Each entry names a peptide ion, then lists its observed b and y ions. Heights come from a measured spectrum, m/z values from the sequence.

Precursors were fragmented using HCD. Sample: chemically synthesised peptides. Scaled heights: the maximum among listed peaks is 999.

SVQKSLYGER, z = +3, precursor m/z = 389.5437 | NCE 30
852.457, 113 [y7] | 724.362, 999 [y6] | 643.377, 37 [b6] | 637.330, 251 [y5] | 530.293, 98 [b5] | 524.246, 835 [y4] | 490.762, 12 [y8(2+)] | 443.261, 53 [b4]
426.732, 70 [y7(2+)] | 361.183, 879 [y3] | 315.166, 45 [b3] | 304.162, 64 [y2] | 262.627, 39 [y4(2+)] | 187.108, 226 [b2] | 175.119, 308 [y1]

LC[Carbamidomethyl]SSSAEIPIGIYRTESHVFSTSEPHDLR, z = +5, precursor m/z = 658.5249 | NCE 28
1287.633, 47 [y11] | 1221.114, 133 [y21(2+)] | 1188.564, 258 [y10] | 1172.588, 38 [y20(2+)] | 1116.046, 88 [y19(2+)] | 1041.496, 217 [y9] | 976.821, 27 [y26(3+)] | 954.464, 91 [y8]
949.461, 32 [y16(2+)] | 947.810, 46 [y25(3+)] | 945.435, 40 [b9] | 918.800, 90 [y24(3+)] | 895.121, 82 [y23(3+)] | 853.416, 170 [y7] | 852.106, 206 [y22(3+)] | 814.412, 999 [y21(3+)]
782.061, 79 [y20(3+)] | 766.384, 71 [y6] | 756.365, 35 [y13(2+)] | 744.366, 233 [y19(3+)] | 735.298, 81 [b7] | 725.359, 38 [y18(3+)] | 644.320, 94 [y11(2+)] | 637.342, 401 [y5]
633.310, 48 [y16(3+)] | 606.255, 27 [b6] | 594.786, 87 [y10(2+)] | 540.289, 64 [y4] | 535.218, 26 [b5] | 521.252, 49 [y9(2+)] | 504.579, 58 [y13(3+)] | 477.736, 29 [y8(2+)]
403.230, 66 [y3] | 361.154, 55 [b3] | 319.174, 371 [y5(2+)] | 288.203, 472 [y2] | 274.122, 477 [b2] | 270.648, 56 [y4(2+)] | 175.119, 130 [y1]

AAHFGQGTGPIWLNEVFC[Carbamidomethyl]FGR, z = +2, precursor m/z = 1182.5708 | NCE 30
1937.933, 215 [y17] | 1880.911, 79 [y16] | 1752.853, 282 [y15] | 1695.831, 136 [y14] | 1678.834, 78 [b16] | 1594.783, 410 [y13] | 1579.765, 63 [b15] | 1537.762, 287 [y12]
1450.723, 40 [b14] | 1440.709, 41 [y11] | 1336.680, 115 [b13] | 1327.625, 439 [y10] | 1223.596, 118 [b12] | 1147.052, 46 [y20(2+)] | 1141.546, 253 [y9] | 1111.534, 797 [y19(2+)]
1043.004, 70 [y18(2+)] | 1037.516, 157 [b11] | 1028.462, 287 [y8] | 914.419, 103 [y7] | 827.379, 173 [b9] | 785.376, 149 [y6] | 770.358, 219 [b8] | 686.308, 257 [y5]
669.310, 146 [b7] | 612.289, 356 [b6] | 539.240, 199 [y4] | 484.230, 190 [b5] | 427.209, 345 [b4] | 379.209, 101 [y3] | 280.140, 999 [b3] | 232.140, 108 [y2]
175.119, 93 [y1]

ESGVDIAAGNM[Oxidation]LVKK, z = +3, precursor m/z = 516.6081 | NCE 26
947.534, 71 [y9] | 876.497, 66 [y8] | 805.460, 73 [y7] | 709.887, 59 [y14(2+)] | 666.371, 246 [y13(2+)] | 637.860, 62 [y12(2+)] | 588.326, 999 [y11(2+)] | 530.813, 219 [y10(2+)]
474.271, 394 [y9(2+)] | 438.752, 88 [y8(2+)] | 403.234, 41 [y7(2+)] | 275.208, 38 [y2] | 217.082, 9 [b2] | 147.113, 32 [y1]

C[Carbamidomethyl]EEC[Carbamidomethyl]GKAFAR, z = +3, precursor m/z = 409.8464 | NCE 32
938.451, 11 [y8] | 809.409, 112 [y7] | 649.378, 351 [y6] | 592.357, 109 [y5] | 534.251, 102 [y9(2+)] | 469.729, 147 [y8(2+)] | 464.262, 999 [y4] | 419.123, 59 [b3]
405.208, 419 [y7(2+)] | 393.224, 470 [y3] | 325.193, 128 [y6(2+)] | 296.682, 41 [y5(2+)] | 290.081, 115 [b2] | 246.156, 215 [y2] | 232.634, 13 [y4(2+)] | 197.116, 12 [y3(2+)]
175.119, 320 [y1]

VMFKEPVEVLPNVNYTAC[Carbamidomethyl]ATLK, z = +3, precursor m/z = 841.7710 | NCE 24
1464.752, 15 [y13] | 1383.734, 12 [b12] | 1351.667, 436 [y12] | 1254.615, 47 [y11] | 1172.638, 367 [b10] | 1147.099, 8 [y20(2+)] | 1140.572, 59 [y10] | 1073.564, 26 [y19(2+)]
1059.554, 290 [b9] | 1041.503, 214 [y9] | 960.486, 206 [b8] | 927.460, 110 [y8] | 880.458, 16 [b15(2+)] | 831.443, 40 [b7] | 798.926, 11 [b14(2+)] | 764.397, 155 [y7]
741.905, 64 [b13(2+)] | 732.879, 142 [y13(2+)] | 732.375, 15 [b6] | 692.371, 19 [b12(2+)] | 676.337, 999 [y12(2+)] | 663.349, 68 [y6] | 635.322, 72 [b5] | 592.312, 36 [y5]
586.823, 37 [b10(2+)] | 530.281, 248 [b9(2+)] | 506.280, 22 [b4] | 480.747, 99 [b8(2+)] | 464.234, 8 [y8(2+)] | 432.282, 16 [y4] | 416.225, 8 [b7(2+)] | 378.185, 16 [b3]
361.245, 22 [y3] | 260.197, 19 [y2] | 231.116, 61 [b2] | 147.113, 26 [y1]

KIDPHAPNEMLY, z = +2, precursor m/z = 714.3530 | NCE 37
1246.625, 26 [b11] | 1133.541, 272 [b10] | 1071.493, 64 [y9] | 1002.500, 370 [b9] | 873.458, 91 [b8] | 837.381, 31 [y7] | 766.344, 91 [y6] | 662.362, 733 [b6]
623.816, 12 [b11(2+)] | 591.325, 253 [b5] | 567.274, 138 [b10(2+)] | 501.754, 999 [b9(2+)] | 437.233, 308 [b8(2+)] | 380.211, 15 [b7(2+)] | 357.213, 593 [b3] | 331.685, 87 [b6(2+)]
295.165, 303 [y2] | 242.186, 70 [b2] | 182.081, 406 [y1]

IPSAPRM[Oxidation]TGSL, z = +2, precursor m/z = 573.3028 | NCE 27
1032.514, 95 [y10] | 1014.504, 18 [b10] | 935.461, 206 [y9] | 927.472, 12 [b9] | 870.450, 6 [b8] | 848.429, 59 [y8] | 777.392, 135 [y7] | 680.340, 5 [y6]
622.367, 5 [b6] | 516.761, 999 [y10(2+)] | 507.755, 95 [b10(2+)] | 468.234, 19 [y9(2+)] | 464.239, 7 [b9(2+)] | 435.729, 6 [b8(2+)] | 424.718, 16 [y8(2+)] | 389.200, 21 [y7(2+)]
377.203, 4 [y4] | 369.213, 36 [b4] | 298.176, 22 [b3] | 219.134, 24 [y2] | 211.144, 63 [b2] | 132.102, 18 [y1]

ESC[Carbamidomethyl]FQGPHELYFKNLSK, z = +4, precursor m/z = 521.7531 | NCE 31
1141.625, 57 [y9] | 1012.583, 105 [y8] | 899.499, 210 [y7] | 854.446, 175 [y14(2+)] | 780.912, 136 [y13(2+)] | 736.435, 288 [y6] | 716.883, 999 [y12(2+)] | 688.372, 207 [y11(2+)]
639.846, 356 [y10(2+)] | 623.310, 202 [y15(3+)] | 589.367, 219 [y5] | 571.316, 119 [y9(2+)] | 569.967, 550 [y14(3+)] | 520.944, 40 [y13(3+)] | 506.795, 53 [y8(2+)] | 478.258, 740 [y12(3+)]
461.272, 268 [y4] | 459.250, 113 [y11(3+)] | 450.253, 58 [y7(2+)] | 426.900, 256 [y10(3+)] | 368.721, 55 [y6(2+)] | 234.145, 240 [y2] | 217.082, 35 [b2] | 197.127, 32 [y5(3+)]
147.113, 320 [y1]